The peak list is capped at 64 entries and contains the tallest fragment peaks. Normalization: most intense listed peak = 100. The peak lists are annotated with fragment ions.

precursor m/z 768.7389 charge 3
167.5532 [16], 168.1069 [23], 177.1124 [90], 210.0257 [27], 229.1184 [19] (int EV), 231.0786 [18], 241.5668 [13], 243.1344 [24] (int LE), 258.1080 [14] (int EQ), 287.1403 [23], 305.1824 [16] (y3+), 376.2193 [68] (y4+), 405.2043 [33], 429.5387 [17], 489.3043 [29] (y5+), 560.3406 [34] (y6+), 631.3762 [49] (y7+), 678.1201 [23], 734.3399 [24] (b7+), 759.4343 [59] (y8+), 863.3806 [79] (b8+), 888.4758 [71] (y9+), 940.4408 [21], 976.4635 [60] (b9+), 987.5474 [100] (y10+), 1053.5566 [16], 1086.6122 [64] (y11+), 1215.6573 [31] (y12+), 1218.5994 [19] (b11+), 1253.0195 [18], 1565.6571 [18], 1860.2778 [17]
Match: M[Oxidation]DSTLGLEIIEVVEQAAIASAK (99%)
PTMs: oxidation on M1
Theoretical neutral mass: 2303.1930 Da
Precursor error: +0.8 ppm
Backbone bonds with an ion: 13 of 21
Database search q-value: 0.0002
Protein's organism: Synechocystis sp.
Observed mass: 2303.195 Da
Order not shown by the fragments: M1-L7, S20-K22

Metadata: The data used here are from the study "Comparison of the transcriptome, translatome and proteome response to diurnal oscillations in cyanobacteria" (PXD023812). Species sampled: Synechocystis sp. PCC 6803 substr. GT-I. Conditions of this sample: strain: PCC 6803 substrain GT-I; material: cells; medium: BG-11; setting: turbidostat photobioreactor, artificial day-night light regime, 7% CO2. Digest: trypsin. Mass spectrometer Q Exactive HF, fragmentation HCD.